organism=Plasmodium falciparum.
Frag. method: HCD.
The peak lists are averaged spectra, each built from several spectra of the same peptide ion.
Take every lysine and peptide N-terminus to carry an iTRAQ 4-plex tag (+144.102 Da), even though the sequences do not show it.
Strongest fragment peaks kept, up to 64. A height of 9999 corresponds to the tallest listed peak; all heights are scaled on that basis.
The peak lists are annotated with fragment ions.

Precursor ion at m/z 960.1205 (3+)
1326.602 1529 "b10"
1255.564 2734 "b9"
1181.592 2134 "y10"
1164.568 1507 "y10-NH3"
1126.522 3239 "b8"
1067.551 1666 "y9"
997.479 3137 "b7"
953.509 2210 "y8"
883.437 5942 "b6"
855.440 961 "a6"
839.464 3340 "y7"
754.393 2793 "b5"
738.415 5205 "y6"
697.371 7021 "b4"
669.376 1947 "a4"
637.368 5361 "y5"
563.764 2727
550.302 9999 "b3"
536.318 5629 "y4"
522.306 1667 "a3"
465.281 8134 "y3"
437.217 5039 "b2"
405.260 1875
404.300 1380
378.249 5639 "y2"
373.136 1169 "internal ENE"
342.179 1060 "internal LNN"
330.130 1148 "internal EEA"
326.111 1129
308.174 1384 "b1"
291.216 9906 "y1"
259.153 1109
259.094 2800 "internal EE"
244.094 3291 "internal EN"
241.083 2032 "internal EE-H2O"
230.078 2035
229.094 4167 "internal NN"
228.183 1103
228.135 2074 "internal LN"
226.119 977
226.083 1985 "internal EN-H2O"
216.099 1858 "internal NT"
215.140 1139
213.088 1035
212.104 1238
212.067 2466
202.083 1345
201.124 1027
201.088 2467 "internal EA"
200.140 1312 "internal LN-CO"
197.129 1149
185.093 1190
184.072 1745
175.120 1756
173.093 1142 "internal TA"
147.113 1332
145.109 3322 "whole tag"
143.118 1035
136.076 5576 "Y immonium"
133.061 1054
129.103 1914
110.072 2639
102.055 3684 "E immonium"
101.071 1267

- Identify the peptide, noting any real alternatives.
  YELFGENEEAEELNNNTTTASSK (confidence 0.99)

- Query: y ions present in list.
  y1, y2, y3, y4, y5, y6, y7, y8, y9 and y10.

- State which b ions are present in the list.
  b1, b2, b3, b4, b5, b6, b7, b8, b9 and b10.